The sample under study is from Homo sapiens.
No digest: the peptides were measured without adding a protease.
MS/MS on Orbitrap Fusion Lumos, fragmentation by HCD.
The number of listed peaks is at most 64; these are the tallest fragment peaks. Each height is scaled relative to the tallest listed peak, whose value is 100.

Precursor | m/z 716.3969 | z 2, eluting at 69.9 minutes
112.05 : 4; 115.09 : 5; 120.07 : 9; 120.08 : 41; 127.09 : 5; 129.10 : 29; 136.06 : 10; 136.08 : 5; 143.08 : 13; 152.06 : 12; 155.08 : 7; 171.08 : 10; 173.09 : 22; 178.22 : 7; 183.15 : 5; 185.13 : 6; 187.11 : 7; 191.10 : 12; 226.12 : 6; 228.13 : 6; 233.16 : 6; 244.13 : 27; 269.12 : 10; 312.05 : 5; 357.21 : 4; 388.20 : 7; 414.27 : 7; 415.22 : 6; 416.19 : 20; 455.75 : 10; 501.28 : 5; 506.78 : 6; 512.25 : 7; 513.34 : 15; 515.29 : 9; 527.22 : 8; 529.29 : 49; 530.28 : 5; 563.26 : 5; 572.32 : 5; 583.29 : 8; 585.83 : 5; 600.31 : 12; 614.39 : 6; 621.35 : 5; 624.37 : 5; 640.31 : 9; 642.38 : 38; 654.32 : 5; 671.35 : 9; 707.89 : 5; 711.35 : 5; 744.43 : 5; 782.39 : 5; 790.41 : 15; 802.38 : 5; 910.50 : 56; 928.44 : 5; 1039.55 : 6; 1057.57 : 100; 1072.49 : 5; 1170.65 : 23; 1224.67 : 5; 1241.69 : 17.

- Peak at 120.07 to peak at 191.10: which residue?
  The observed gap, 71.03, agrees with the residue mass of alanine (A), 71.04.

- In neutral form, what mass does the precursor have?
  1430.779 Da, found by subtracting 1.00728 from the m/z and multiplying the difference by 2.

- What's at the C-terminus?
  Threonine (T)

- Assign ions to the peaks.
    120.07 y1 +T
  191.10 y2 +A
  790.41 y8
  414.27 b4
  513.34 b5 +V
  642.38 b6 +E
  910.50 b9 +PGN
  455.75 b9^2
  1057.57 b10 +F
  529.29 b10^2
  1170.65 b11 +I
  585.83 b11^2
  1241.69 b12 +A
  621.35 b12^2
  173.09 y2-18
  244.13 y3-18
  357.21 y4-18
  624.37 b6-18
  1039.55 b10-18
  1224.67 b12-17
  614.39 a6
  115.09 AA-28 internal
  127.09 PG-28 internal
  143.08 AA internal
  155.08 PG internal
  185.13 IA internal
  187.11 VS internal
  269.12 PGN internal
  415.22 SVVE internal
  416.19 PGNF internal
  600.31 PGNFIA internal
  120.08 F immonium

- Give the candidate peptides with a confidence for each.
  KVSVVEPGNFIAAT
P(correct): 99%